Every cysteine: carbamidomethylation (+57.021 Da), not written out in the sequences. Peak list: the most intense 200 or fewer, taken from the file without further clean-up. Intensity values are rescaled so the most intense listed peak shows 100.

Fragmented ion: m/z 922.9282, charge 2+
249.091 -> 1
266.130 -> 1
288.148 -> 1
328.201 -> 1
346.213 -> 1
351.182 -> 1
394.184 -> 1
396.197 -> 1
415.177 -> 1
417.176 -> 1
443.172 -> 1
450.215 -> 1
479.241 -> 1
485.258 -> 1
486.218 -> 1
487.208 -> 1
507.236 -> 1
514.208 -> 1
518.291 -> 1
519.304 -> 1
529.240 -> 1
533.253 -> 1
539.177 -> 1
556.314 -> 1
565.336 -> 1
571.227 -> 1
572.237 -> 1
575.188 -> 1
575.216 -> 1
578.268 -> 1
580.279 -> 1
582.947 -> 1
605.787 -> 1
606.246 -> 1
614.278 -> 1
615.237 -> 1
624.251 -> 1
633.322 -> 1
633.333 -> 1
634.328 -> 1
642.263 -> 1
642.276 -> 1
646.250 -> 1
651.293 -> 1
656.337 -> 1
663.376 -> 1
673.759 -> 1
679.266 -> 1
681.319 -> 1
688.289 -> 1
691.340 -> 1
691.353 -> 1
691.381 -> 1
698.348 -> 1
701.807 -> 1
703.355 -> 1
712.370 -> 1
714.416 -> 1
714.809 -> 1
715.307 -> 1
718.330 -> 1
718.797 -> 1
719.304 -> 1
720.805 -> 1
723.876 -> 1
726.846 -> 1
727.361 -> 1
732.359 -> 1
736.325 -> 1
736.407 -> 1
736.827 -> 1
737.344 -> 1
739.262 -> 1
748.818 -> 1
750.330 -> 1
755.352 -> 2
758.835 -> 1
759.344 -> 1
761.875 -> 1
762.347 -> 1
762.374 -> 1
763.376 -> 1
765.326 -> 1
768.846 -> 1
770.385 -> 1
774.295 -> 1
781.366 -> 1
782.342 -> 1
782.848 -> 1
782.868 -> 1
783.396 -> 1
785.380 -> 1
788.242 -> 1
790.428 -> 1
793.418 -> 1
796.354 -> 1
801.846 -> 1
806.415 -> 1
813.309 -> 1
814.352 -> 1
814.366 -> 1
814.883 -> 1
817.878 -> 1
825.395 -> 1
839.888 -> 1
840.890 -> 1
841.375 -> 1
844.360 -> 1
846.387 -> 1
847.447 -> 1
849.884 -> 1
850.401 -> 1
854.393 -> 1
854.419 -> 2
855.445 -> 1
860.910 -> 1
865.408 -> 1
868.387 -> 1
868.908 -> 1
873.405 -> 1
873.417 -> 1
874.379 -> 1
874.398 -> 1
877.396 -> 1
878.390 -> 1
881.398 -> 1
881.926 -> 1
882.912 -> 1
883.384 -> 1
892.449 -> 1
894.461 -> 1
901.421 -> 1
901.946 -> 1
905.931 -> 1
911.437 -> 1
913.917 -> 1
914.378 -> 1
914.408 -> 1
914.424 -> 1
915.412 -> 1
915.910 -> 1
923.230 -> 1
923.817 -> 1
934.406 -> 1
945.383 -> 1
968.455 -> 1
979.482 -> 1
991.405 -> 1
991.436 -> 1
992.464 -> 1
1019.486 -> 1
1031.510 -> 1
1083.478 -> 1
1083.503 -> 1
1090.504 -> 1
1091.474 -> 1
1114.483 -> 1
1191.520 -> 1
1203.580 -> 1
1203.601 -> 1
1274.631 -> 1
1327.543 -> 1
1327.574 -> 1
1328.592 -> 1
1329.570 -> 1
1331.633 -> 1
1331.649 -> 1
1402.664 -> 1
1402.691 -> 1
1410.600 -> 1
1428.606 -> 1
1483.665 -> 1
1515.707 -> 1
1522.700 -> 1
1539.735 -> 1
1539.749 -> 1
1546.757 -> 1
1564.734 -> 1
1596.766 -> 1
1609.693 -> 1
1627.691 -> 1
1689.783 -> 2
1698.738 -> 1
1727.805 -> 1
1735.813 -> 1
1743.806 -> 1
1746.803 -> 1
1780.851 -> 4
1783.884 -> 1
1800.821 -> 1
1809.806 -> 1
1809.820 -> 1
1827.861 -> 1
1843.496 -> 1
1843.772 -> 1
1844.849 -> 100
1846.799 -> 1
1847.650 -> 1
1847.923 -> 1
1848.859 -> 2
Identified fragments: 249.091: b2, 328.201: y3-18, 346.213: y3, 415.177: a4, 443.172: b4, 486.218: a5, 514.208: b5, 518.291: y5, 571.227: b6, 578.268: b7-64, 624.251: b7-18, 633.322: y6, 642.263: b7, 691.353: b8-64, 714.809: b15(2+), 715.307: b15(2+) isotope, 727.361: a8, 737.344: b8-18, 750.330: b16(2+), 755.352: b8, 790.428: b9-64, 814.352: b17(2+), 847.447: b10-64, 854.419: b9, 877.396: y8, 911.437: b10, 913.917: precursor-18(2+), 914.424: precursor-18(2+) isotope, 934.406: y9, 968.455: b11, 991.436: y10, 1019.486: b12-64, 1090.504: y11, 1203.580: y12, 1274.631: y13, 1331.649: y14, 1402.691: y15, 1410.600: b15-18, 1428.606: b15, 1539.749: y16, 1596.766: y17, 1609.693: b17-18, 1698.738: b18, 1743.806: y18, 1844.849: precursor
Peptide: TM[Oxidation]GHAGAIVGGDEDTAQAK (0.60)
Measured neutral mass: 1843.842 Da

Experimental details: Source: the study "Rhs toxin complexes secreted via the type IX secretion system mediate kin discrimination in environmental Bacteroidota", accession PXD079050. The sample was obtained from Chryseobacterium nematophagum. Experimental condition: material: culture supernatant (secreted proteins); time: overnight culture; extract: TCA precipitation. Digest: trypsin. Which instrument? timsTOF HT.